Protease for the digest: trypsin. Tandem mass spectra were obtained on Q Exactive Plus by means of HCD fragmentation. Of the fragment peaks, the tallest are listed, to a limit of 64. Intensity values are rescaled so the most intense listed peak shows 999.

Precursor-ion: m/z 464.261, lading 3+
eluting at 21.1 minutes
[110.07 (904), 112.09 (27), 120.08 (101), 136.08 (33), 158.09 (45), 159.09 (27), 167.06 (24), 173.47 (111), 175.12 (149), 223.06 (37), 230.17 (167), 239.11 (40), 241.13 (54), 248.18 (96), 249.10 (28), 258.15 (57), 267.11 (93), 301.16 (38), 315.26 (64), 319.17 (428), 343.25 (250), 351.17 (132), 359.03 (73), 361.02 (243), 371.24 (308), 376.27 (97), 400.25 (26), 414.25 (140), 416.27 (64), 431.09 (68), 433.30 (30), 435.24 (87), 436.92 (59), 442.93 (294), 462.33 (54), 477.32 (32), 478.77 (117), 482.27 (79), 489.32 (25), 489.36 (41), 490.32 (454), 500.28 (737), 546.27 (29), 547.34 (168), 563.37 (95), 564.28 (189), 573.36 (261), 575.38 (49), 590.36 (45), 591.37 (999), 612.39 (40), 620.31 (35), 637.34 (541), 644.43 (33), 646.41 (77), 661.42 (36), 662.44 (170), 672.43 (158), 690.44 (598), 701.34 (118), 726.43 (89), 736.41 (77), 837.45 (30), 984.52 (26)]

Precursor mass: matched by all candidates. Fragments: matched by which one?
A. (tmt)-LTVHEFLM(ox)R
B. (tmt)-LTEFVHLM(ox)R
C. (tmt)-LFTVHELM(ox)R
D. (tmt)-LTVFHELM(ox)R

Result: C, (tmt)-LFTVHELM(ox)R. Matched b and y ions: 4 for A, 4 for B, 11 for C and 9 for D.

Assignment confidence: secure
Labelled peaks: 110.07: imm. H, 112.09: imm. R-NH3, 120.08: imm. F, 158.09: y(1)-NH3, 175.12: y(1), 230.17: tag ion, 239.11: internal HE-CO, 249.10: internal HE-H2O, 258.15: y(2)-CH4SO, 267.11: internal HE, 315.26: a(1), 319.17: y(5)-CH4SO++, 343.25: b(1), 351.17: y(5)++, 371.24: y(3)-CH4SO, 414.25: b(5)++, 435.24: y(3), 442.93: p-CH4SO+++, 462.33: a(2), 478.77: b(6)++, 490.32: b(2), 500.28: y(4)-CH4SO, 546.27: y(4)-H2O, 563.37: a(3), 564.28: y(4), 573.36: b(3)-H2O, 591.37: b(3), 637.34: y(5)-CH4SO, 662.44: a(4), 672.43: b(4)-H2O, 690.44: b(4), 701.34: y(5), 736.41: y(6)-CH4SO, 837.45: y(7)-CH4SO, 984.52: y(8)-CH4SO